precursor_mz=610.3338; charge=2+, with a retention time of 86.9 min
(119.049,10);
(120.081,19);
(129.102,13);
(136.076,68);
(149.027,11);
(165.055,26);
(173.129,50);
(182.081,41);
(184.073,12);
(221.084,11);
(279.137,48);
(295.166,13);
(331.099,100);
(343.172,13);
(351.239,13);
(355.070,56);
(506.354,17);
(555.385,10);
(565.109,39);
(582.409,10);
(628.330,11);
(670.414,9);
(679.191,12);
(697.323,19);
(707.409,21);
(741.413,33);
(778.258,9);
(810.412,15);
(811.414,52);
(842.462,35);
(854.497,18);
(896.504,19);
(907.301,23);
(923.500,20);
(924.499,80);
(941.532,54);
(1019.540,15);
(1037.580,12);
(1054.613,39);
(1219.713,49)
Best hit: SILKLDGDVLM[+15.9949]
Probability correct: 99%
Competing matches: none in contention
Modifications: oxidation on M11 | Formula: C53H94N12O18S | Calculated mass: 1218.6530 Da | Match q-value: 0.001 | Protein match: Protein LLP homolog (LLPH, Q9BRT6) | Observed mass: 1218.653 Da
Fragment matches:
(119.049,10) (?);
(120.081,19) (?);
(129.102,13) (?);
(136.076,68) (?);
(149.027,11) (?);
(165.055,26) (?);
(173.129,50) (a2);
(182.081,41) (?);
(184.073,12) (?);
(221.084,11) (?);
(279.137,48) (y2);
(295.166,13) (?);
(331.099,100) (?);
(343.172,13) (?);
(351.239,13) (?);
(355.070,56) (?);
(506.354,17) (?);
(555.385,10) (b5);
(565.109,39) (?);
(582.409,10) (?);
(628.330,11) (?);
(670.414,9) (b6);
(679.191,12) (?);
(697.323,19) (?);
(707.409,21) (?);
(741.413,33) (?);
(778.258,9) (?);
(810.412,15) (?);
(811.414,52) (?);
(842.462,35) (b8);
(854.497,18) (?);
(896.504,19) (?);
(907.301,23) (?);
(923.500,20) (?);
(924.499,80) (b9-17);
(941.532,54) (b9);
(1019.540,15) (y9);
(1037.580,12) (b10-17);
(1054.613,39) (b10);
(1219.713,49) (?)

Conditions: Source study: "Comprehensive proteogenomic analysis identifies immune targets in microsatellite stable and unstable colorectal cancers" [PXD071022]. organism=Homo sapiens. Sample details: material: primary tumor tissue (colon); clinical group: colorectal adenocarcinoma; extract: HLA class I peptides (W6/32 immunoprecipitation). Protease digestion: not performed. Mass spectrometer used: Orbitrap Ascend.